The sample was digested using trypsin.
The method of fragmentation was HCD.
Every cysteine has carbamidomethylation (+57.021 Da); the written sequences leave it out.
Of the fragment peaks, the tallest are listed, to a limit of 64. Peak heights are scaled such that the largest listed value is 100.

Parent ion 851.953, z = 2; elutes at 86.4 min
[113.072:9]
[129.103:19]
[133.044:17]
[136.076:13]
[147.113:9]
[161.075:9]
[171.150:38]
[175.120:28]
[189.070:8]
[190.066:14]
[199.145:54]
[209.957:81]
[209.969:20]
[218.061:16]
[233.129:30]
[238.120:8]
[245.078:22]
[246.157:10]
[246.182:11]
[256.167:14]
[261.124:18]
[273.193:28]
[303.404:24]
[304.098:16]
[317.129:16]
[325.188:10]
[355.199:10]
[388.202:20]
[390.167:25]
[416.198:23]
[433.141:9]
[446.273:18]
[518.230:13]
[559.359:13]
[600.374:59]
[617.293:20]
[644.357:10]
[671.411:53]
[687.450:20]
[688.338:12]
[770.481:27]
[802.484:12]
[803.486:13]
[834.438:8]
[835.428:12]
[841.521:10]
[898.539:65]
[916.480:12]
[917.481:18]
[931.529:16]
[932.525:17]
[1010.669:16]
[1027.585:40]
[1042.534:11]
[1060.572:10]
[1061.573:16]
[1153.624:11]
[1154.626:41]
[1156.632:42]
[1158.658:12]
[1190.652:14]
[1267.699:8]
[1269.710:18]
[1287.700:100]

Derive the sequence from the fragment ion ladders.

Neutral precursor mass: 1701.891 Da, from m/z 851.953 at charge 2+.

Series: y; read from: C-terminus; start: water plus a proton (19.018):
y1 147.113: +128.095 = K
y2 246.182: +99.069 = V
y? 600.374: +354.192 = an unresolved gap
y? 671.411: +71.037 = A
y? 770.481: +99.070 = V
y? 841.521: +71.040 = A
y? 898.539: +57.018 = G
y? 1027.585: +129.046 = E
y? 1190.652: +163.067 = Y
y? 1287.700: +97.048 = P
The whole peptide (MH+) lies 415.20 above the last y ion, matching an unresolved gap

Reading from the N-terminal end, the b series starts at a proton (1.007):
b2 199.145: +198.138 = perhaps V + V
b3 256.167: +57.022 = G
b4 416.198: +160.031 = C(+57.02)

Combined: {198.138}GCPYEGAVA{354.192}VK. These steps give only the mass of each gap.

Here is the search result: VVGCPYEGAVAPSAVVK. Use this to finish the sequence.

VV accounts for the 198.138 gap (calc. 198.137).
PSAV accounts for the 354.192 gap (calc. 354.190).
The whole peptide comes to 1701.876 Da, against 1701.891 measured.

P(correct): 99%
Interpreted peaks: 1287.70 = y13+, 898.54 = y10+, 600.37 = y6+, 199.15 = b2+, 671.41 = y7+, 1027.59 = y11+, 171.15 = a2+, 770.48 = y8+, 390.17 = internal-PYE, 416.20 = b4+, 388.20 = a4+, 617.29 = internal-PYEGAV, 129.10 = y1-H2O+, 133.04 = immonium C(cam), 317.13 = internal-VGC, 256.17 = b3+, 1190.65 = y12+, 136.08 = immonium Y, 518.23 = internal-PYEGA, 246.18 = y2+, 644.36 = y13++, 841.52 = y9+, 355.20 = internal-VAPS, 147.11 = y1+